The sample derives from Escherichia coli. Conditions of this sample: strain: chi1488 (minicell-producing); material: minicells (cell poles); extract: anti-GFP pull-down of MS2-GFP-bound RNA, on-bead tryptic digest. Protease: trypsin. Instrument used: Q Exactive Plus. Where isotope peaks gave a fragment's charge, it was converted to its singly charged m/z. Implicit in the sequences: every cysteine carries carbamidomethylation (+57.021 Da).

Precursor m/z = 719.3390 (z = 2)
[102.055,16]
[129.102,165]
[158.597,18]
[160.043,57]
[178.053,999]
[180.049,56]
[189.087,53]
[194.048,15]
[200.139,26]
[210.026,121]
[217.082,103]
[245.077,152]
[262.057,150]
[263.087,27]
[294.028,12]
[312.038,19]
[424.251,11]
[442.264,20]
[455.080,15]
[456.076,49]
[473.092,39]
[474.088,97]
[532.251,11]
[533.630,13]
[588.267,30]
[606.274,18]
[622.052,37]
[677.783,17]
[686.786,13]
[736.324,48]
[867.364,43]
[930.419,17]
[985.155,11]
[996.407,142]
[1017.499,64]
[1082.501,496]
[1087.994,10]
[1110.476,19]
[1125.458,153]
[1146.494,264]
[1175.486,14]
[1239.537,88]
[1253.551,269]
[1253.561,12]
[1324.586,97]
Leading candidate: IAKEEMATEMER
Conf.: near certain, 99%
Modifications: none; Calculated mass: 1436.6640 Da; Precursor error: -0.4 ppm; Matched intensity: 19%; Cleavages seen: 6 of 11; Protein match: Cysteine desulfurase IscS (iscS, P0A6B9); Neutral mass: 1436.663 Da; Order not fixed by the main ion series: A7-R12
Annotation:
y10: 1253.551
y9: 1125.458
y8: 996.407
y11: 1324.586
y6: 736.324
y7: 867.364
b4: 442.264
imm. E: 102.055
b4-18: 424.251